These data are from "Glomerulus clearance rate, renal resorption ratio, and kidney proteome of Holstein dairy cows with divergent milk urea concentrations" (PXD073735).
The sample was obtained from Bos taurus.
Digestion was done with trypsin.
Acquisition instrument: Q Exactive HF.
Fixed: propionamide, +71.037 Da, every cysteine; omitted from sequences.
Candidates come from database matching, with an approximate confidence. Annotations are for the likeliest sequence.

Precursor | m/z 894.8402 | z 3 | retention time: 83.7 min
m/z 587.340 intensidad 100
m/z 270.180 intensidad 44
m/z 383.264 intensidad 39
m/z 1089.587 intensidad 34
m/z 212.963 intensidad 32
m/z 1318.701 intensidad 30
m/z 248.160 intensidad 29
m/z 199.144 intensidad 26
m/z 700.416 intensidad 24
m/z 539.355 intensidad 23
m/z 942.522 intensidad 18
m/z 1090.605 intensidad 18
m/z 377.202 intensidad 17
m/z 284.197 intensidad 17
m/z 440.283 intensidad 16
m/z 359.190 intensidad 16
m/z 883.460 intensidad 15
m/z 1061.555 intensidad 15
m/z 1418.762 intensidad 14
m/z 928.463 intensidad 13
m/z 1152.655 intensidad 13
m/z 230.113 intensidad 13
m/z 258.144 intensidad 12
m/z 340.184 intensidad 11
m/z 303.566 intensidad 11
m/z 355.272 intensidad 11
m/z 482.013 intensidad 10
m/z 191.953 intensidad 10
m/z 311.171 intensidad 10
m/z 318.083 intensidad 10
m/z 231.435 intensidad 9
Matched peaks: y2 248.160; y3 377.202; y5 587.340; y6 700.416; y8 942.522; y9 1089.587; y11 1318.701; b2 199.144; b3 270.180; b4 383.264; b6 539.355; b13 1152.655; y3-H2O 359.190; a4 355.272; TQ internal 230.113; VAL internal 284.197; PIE internal 340.184
Peptide candidates:
- VVALVGVATAVDGLVTQFNQLPIETK (high)
Mods: none; Mass error: -0.6 ppm; Species: Bos taurus